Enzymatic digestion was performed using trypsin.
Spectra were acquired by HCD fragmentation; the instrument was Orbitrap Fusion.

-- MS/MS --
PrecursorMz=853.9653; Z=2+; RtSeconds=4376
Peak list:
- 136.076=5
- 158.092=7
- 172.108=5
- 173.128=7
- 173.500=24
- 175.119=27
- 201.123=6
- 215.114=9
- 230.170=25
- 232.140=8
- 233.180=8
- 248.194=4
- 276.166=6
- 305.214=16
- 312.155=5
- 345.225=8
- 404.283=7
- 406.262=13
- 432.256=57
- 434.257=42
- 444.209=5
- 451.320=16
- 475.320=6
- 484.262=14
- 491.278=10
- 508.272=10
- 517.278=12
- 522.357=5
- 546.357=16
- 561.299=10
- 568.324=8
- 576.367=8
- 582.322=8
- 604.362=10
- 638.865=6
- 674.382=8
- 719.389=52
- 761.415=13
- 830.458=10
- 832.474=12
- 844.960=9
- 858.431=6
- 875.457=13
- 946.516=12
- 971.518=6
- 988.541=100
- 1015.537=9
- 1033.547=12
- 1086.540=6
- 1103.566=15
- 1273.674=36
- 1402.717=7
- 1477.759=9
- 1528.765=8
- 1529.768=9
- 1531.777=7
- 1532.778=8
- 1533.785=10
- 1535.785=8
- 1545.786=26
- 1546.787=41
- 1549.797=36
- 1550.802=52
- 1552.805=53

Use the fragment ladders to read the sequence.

For precursor m/z 853.9653 and charge 2+: neutral mass 1705.916 Da.

With water plus a proton (19.018) as the starting point, the y ladder from the C-terminus reads:
y1 175.119: +156.101 = R
y2 232.140: +57.021 = G
y3 345.225: +113.085 = L/I
y4 432.256: +87.031 = S
y5 561.299: +129.043 = E
y6 674.382: +113.083 = L/I
y7 761.415: +87.033 = S
y8 875.457: +114.042 = N
y9 988.541: +113.084 = L/I
y10 1103.566: +115.025 = D
y12 1273.674: +170.108 = possibly A + V, or G + L/I
What is left from the last y ion to MH+: 433.25 = E with the terminal +304.21

b-ion ladder, read starting at the N-terminus, from a single proton (1.007):
b1 434.257: +433.250 = E with the terminal +304.21
b2 491.278: +57.021 = G
b3 604.362: +113.084 = L/I
b4 719.389: +115.027 = D
b5 832.474: +113.085 = L/I
b6 946.516: +114.042 = N
b7 1033.547: +87.031 = S

Sequence matched: (tmtpro)-EGLDINSLESLGR (theoretical mass 1705.917 Da). Caveat: nothing in these steps tells L from I.

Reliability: high
Fragment annotation: {"158.09": "y1-NH3", "173.13": "internal-SL-CO", "175.12": "y1", "201.12": "internal-SL", "215.11": "y2-NH3", "232.14": "y2", "305.21": "cleaved tag", "345.23": "y3", "406.26": "a1", "432.26": "y4", "434.26": "b1", "444.21": "internal-NSLE", "491.28": "b2", "561.30": "y5", "576.37": "a3", "604.36": "b3", "674.38": "y6", "719.39": "b4", "761.42": "y7", "832.47": "b5", "844.96": "precursor-H2O++", "858.43": "y8-NH3", "875.46": "y8", "946.52": "b6", "971.52": "y9-NH3", "988.54": "y9", "1015.54": "b7-H2O", "1033.55": "b7", "1086.54": "y10-NH3", "1103.57": "y10", "1273.67": "y12"}